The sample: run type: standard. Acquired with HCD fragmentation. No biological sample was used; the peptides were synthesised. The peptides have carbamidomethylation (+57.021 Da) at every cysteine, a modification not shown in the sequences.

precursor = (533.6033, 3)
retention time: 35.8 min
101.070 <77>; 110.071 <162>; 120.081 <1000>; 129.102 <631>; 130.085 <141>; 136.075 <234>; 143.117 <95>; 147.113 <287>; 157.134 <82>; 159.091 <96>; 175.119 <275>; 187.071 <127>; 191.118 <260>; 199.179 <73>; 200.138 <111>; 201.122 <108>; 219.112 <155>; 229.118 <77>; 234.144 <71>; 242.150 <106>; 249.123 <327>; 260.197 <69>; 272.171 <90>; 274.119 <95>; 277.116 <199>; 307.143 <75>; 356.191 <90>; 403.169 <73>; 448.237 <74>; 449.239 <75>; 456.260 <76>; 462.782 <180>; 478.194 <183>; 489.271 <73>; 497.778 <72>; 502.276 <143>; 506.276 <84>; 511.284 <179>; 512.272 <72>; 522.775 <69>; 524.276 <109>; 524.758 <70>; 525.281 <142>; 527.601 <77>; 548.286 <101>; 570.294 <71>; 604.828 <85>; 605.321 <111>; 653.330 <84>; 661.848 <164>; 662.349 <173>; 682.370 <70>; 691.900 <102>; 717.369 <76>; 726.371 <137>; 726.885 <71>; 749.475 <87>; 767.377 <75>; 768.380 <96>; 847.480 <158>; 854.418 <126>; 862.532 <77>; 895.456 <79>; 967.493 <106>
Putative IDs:
* FENLQLSFKNACK - 0.99
Chemical formula: C71H111N19O21S; Bonds covered: 9 of 12; Measured neutral mass: 1597.788 Da; Order not fixed by the main ion series: F8-A11
Fragment annotation: 147.113 (y1), 307.143 (y2), 767.377 (y6), 854.418 (y7), 967.493 (y8), 548.286 (y9++), 604.828 (y10++), 661.848 (y11++), 726.371 (y12++), 277.116 (b2), 129.102 (y1-H2O), 130.085 (y1-NH3), 653.330 (y11-NH3++), 717.369 (y12-H2O++), 249.123 (a2), 527.601 (precursor-H2O+++), 356.191 (internal NLQ), 101.070 (Q immonium), 120.081 (F immonium), 662.349 (y11++ isotope)